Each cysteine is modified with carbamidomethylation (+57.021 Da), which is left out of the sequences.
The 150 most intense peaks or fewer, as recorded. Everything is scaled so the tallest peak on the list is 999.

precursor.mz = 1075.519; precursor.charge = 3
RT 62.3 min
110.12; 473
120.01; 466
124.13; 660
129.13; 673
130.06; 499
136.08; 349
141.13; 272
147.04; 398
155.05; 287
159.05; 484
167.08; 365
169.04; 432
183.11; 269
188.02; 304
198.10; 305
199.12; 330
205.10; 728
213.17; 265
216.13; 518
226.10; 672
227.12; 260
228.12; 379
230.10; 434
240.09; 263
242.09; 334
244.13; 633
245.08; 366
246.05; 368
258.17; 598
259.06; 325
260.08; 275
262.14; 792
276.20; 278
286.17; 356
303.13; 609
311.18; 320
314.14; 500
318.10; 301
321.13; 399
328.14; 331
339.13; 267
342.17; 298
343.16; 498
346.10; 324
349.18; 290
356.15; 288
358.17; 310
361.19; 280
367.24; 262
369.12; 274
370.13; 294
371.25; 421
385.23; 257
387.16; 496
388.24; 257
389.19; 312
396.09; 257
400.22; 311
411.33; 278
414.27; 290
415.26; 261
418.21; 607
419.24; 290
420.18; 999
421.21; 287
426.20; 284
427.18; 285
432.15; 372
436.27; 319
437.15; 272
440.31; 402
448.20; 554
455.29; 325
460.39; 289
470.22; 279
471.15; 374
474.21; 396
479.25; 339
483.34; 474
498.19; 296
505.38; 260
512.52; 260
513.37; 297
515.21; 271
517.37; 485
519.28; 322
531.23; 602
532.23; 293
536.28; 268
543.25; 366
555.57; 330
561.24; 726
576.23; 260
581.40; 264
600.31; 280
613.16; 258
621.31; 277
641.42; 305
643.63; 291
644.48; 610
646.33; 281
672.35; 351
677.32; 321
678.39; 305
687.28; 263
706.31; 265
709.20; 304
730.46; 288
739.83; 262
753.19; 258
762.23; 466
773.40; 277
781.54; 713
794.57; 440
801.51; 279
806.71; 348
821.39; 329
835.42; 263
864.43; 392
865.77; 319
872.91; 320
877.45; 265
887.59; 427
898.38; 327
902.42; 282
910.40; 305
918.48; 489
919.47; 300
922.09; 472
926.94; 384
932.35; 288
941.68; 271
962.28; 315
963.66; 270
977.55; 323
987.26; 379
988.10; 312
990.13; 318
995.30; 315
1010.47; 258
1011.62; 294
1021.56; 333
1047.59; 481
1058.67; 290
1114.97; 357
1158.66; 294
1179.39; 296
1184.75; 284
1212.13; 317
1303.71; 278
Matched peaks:
y1	147.04
y2	246.05
y3	303.13
y4	418.21
y5	531.23
y6	644.48
y7	781.54
y8	918.48
y9	1047.59
y11	1303.71
y14²⁺	801.51
y15²⁺	865.77
y16²⁺	922.09
y19²⁺	1114.97
b2	205.10
b3	262.14
b4	448.20
y5-H2O	513.37
y20²⁺ or y10-NH3	1158.66
imm. H	110.12
imm. F	120.01
imm. W	159.05
y8+i	919.47
Possible peptides:
1) GM(+15.99)GWVQFSSQEELQNALQQEHHIIDGVK - near certain
Chemical formula: C140H214N40O46S | Matched intensity: 20% | Bond coverage: 17 of 27 | Residues whose order the peaks leave open: G1-M2, V5-S9, Q10-E12, N15-L17

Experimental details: Sample origin: Mus musculus. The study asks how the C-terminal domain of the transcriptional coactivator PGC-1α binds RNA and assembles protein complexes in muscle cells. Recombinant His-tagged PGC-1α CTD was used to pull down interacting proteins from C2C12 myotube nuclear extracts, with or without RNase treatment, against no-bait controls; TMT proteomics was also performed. The protease used was trypsin. Expect fragment mass errors of up to 0.5 m/z.